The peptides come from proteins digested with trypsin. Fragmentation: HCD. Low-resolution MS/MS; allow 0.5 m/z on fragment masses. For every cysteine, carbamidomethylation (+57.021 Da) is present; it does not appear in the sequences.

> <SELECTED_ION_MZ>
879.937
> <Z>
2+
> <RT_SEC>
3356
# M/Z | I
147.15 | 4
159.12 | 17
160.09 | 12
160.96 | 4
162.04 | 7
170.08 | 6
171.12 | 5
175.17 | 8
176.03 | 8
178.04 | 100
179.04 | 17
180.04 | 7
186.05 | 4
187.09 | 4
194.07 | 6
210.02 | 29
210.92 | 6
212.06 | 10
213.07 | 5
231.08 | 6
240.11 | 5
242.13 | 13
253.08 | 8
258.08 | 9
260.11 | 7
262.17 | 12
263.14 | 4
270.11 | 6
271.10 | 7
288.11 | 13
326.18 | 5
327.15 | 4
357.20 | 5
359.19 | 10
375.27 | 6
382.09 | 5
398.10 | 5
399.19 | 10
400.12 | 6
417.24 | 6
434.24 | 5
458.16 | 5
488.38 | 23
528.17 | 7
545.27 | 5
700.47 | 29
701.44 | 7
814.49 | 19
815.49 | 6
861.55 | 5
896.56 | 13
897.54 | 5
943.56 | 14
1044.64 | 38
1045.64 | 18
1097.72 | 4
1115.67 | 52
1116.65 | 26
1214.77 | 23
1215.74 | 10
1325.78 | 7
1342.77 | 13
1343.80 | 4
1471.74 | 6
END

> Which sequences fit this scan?
1. WTEQVATENPDLISR 99%

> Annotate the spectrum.
m/z 1115.67: y10
m/z 1044.64: y9
m/z 700.47: y6
m/z 1116.65: y10 13C
m/z 1214.77: y11
m/z 488.38: y4
m/z 814.49: y7
m/z 1045.64: y9 13C
m/z 943.56: y8
m/z 288.11: b2
m/z 1342.77: y12
m/z 262.17: y2
m/z 1215.74: y11 13C
m/z 399.19: b3-H2O
m/z 175.17: y1
m/z 260.11: a2
m/z 1325.78: y12-NH3
m/z 701.44: y6 13C
m/z 528.17: b4-NH3
m/z 815.49: y7 13C
m/z 417.24: b3
m/z 375.27: y3
m/z 1471.74: y13
m/z 270.11: b2-H2O
m/z 545.27: b4
m/z 357.20: y3-H2O
m/z 1343.80: y12 13C
m/z 1097.72: y10-H2O

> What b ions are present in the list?
b2, b3 and b4.